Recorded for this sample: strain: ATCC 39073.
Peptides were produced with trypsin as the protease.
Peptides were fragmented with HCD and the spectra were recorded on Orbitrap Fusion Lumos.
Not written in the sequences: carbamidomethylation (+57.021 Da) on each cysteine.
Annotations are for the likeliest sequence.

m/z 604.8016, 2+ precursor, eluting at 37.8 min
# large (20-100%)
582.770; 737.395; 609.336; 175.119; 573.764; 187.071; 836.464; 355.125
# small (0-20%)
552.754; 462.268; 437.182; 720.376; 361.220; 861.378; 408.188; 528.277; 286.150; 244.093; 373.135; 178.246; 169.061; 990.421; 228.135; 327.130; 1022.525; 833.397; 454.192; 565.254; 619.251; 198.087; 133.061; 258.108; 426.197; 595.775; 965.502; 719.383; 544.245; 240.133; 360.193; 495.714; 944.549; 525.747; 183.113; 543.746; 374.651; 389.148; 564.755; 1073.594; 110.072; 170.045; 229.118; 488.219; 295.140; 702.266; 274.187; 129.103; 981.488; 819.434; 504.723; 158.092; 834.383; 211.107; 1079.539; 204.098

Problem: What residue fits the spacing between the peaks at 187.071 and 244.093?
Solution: The spacing of 57.022 matches glycine (G), whose residue mass is 57.021.

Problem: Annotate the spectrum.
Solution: 175.119 [y1 +R] | 274.187 [y2 +V] | 361.220 [y3 +S] | 462.268 [y4 +T] | 609.336 [y5 +F] | 737.395 [y6 +Q] | 836.464 [y7 +V] | 965.502 [y8 +E] | 1022.525 [y9 +G] | 1079.539 [y10 +G] | 187.071 [b2 +EG] | 244.093 [b3 +G] | 373.135 [b4 +E] | 158.092 [y1-NH3] | 719.383 [y6-H2O] | 360.193 [y6-H2O²⁺] | 819.434 [y7-NH3] | 169.061 [b2-H2O] | 355.125 [b4-H2O] | 454.192 [b5-H2O] | 211.107 [int EV-H2O] | 228.135 [int VQ] | 229.118 [int EV]

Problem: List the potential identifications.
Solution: EGGEVQFTSVR (confidence 0.99)

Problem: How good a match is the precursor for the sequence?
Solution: The computed m/z is 604.7989; the error is therefore +4.4 ppm.